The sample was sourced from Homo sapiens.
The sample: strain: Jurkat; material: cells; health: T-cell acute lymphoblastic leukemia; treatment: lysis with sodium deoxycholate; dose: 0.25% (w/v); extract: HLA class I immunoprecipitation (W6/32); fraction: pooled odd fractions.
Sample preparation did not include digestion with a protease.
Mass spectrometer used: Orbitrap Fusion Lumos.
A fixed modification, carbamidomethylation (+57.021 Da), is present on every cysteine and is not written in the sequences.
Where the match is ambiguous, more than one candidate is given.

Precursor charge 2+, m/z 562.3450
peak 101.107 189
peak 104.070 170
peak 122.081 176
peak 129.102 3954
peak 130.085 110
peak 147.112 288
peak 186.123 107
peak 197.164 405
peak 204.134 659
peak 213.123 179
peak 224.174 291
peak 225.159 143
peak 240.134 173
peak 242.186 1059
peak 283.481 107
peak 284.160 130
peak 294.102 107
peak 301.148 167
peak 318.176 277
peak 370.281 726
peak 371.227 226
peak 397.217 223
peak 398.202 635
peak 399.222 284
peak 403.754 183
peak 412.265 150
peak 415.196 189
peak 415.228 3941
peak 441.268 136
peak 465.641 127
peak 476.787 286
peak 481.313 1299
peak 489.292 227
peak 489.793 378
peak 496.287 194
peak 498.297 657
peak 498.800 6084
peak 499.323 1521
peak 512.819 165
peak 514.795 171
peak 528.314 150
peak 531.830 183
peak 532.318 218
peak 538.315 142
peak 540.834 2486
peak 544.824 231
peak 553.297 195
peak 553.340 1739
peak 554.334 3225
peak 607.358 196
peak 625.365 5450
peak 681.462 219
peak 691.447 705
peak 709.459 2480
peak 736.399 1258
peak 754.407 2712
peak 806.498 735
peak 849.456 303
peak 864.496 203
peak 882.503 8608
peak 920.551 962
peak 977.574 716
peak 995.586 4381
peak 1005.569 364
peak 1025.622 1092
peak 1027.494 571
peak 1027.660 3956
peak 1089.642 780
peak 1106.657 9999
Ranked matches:
* KLKEPLPNGK (very high, 99%)
Modified residues: none | Molecular formula: C51H90N14O14 | Calculated monoisotopic mass: 1122.6761 Da | Error: -0.6 ppm | Share of listed intensity explained: 57% | Backbone bonds with an ion: 9 of 9 | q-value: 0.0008 | Source protein: Lysine-specific demethylase 5B (KDM5B, Q9UGL1) | Location: 1107-1116 | Order not shown by the fragments: none
Ions assigned: {"882.503": "y8", "625.365": "y6", "995.586": "y9", "129.102": "y1-H2O", "415.228": "y4", "754.407": "y7", "709.459": "b6", "553.340": "parent-H2O++", "499.323": "b4", "481.313": "b4-H2O", "736.399": "y7-H2O", "242.186": "b2", "920.551": "b8", "370.281": "b3", "977.574": "b9", "691.447": "b6-H2O", "204.134": "y2", "498.297": "y9++", "398.202": "y4-NH3", "224.174": "b2-H2O", "147.112": "y1", "318.176": "y3", "489.292": "b9++", "371.227": "internal LKE", "397.217": "y4-H2O", "681.462": "a6", "864.496": "y8-H2O", "101.107": "a1", "301.148": "y3-NH3", "528.314": "y5", "225.159": "b2-NH3", "130.085": "y1-NH3", "186.123": "y2-H2O"}